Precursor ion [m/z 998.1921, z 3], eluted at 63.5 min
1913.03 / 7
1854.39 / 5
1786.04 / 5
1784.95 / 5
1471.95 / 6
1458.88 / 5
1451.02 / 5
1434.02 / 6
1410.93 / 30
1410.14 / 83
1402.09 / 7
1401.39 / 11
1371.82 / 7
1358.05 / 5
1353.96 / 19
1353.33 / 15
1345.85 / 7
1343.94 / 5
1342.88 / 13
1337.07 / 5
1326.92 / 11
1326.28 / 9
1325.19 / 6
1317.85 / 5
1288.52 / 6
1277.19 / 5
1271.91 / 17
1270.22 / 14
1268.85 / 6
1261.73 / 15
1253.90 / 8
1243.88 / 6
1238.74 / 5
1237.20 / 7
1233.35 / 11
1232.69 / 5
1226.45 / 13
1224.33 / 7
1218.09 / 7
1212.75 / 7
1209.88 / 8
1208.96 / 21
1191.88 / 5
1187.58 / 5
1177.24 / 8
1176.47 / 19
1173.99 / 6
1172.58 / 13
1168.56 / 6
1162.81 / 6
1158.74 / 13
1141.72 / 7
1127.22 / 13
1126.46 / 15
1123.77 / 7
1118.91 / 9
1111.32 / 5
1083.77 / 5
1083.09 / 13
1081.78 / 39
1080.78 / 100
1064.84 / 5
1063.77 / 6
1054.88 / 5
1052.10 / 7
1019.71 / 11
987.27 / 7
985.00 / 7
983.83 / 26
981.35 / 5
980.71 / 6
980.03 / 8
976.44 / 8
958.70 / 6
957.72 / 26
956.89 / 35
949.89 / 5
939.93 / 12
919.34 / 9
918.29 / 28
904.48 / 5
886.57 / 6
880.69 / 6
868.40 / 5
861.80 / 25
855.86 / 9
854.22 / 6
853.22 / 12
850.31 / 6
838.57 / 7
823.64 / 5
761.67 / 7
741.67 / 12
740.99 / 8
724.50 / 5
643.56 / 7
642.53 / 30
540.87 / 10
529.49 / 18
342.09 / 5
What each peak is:
y(4): 529.49
y(5): 642.53
y(7): 855.86
y(9): 1080.78
y(10): 1208.96
y(11): 1337.07
y(12): 1451.02
y(13)++: 761.67
y(15)++: 861.80
y(16)++: 918.29
y(19)++: 1083.09
y(22)++: 1226.45
y(24)++: 1326.28
b(11): 1158.74
b(12): 1271.91
b(13): 1342.88
b(14): 1471.95
b(17): 1784.95
b(18): 1913.03
b(22)++: 1176.47
b(25)++: 1353.33
b(26)++: 1410.14
y(9)-NH3: 1063.77
y(10)-NH3: 1191.88
y(12)-NH3: 1434.02
b(11)-NH3: 1141.72
b(12)-H2O: 1253.90
y(6) or b(7): 741.67
b(9) or b(18)++: 956.89
y(8) or y(17)++: 983.83
y(5) M+1: 643.56
y(9)-NH3 M+1: 1064.84
y(9) M+1: 1081.78
y(10) M+1: 1209.88
b(13) M+1: 1343.94
b(17) M+1: 1786.04
Ranking:
1) NNILSQASQAMLAQ(deam)ANQQPQNVLQLLR (prob. 0.65)
2) NNILSQASQAMLAQAN(deam)QQPQNVLQLLR (prob. 0.15)
3) NNILSQASQAMLAQANQ(deam)QPQNVLQLLR (prob. 0.10)
4) NNILSQASQ(deam)AMLAQANQQPQNVLQLLR (prob. 0.05)
Localization is not certain.
Protein match: Flagellin (hag, P02968)
Residues: 278-304
Species: Bacillus subtilis

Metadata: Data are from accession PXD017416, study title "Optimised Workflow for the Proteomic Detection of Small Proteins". Sample source (organism): Bacillus subtilis subsp. subtilis str. 168. Cells sonicated; optional small-protein enrichment on 8.5 nm pore styrene-divinylbenzene resin; TCEP/iodoacetamide; digestion with trypsin, Lys-C or Arg-C (RapiGest in main experiment); C18 tips; nanoLC C18 20 cm; top20 CID on Orbitrap Elite or top10 HCD on Q Exactive. The sample: strain: 168 trp+; material: cells (intracellular proteins); extract: Lys-C digest; method: LTQ Orbitrap Elite, CID. Proteolysis: trypsin. The experiment used CID for fragmentation. Fragment m/z values are accurate only to about 0.5.